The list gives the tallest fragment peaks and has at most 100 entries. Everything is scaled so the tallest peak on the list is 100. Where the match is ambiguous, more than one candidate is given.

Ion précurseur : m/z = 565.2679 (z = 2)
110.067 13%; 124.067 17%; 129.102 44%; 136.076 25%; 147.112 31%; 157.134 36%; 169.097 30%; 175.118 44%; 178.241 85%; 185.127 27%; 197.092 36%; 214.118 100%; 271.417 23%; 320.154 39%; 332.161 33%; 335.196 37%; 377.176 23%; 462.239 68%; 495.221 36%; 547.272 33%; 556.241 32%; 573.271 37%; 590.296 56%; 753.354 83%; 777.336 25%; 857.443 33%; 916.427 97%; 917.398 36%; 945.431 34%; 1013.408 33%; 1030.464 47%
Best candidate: VNYYQSNNK, probability 0.99
Modifications: none; Formula: C49H72N14O17; Monoisotopic mass: 1128.5200 Da; Precursor error: +1.1 ppm; Explained intensity: 50%; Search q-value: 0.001; Stretches of unproven order: S6-N8
Ion assignments: y1+ 147.11, y4+ 462.24, y5+ 590.30, y6+ 753.35, y7+ 916.43, y8+ 1030.46, b2+ 214.12, b3+ 377.18, y1-H2O+ 129.10, y5-NH3+ 573.27, b2-NH3+ 197.09, Imm-Y 136.08

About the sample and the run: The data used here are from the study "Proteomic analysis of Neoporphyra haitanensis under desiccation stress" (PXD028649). Species: Pyropia haitanensis. Conditions of this sample: material: thalli; treatment: desiccation to 5% relative water content. The protease here was trypsin. How were the spectra acquired? On Orbitrap Fusion Lumos, using HCD.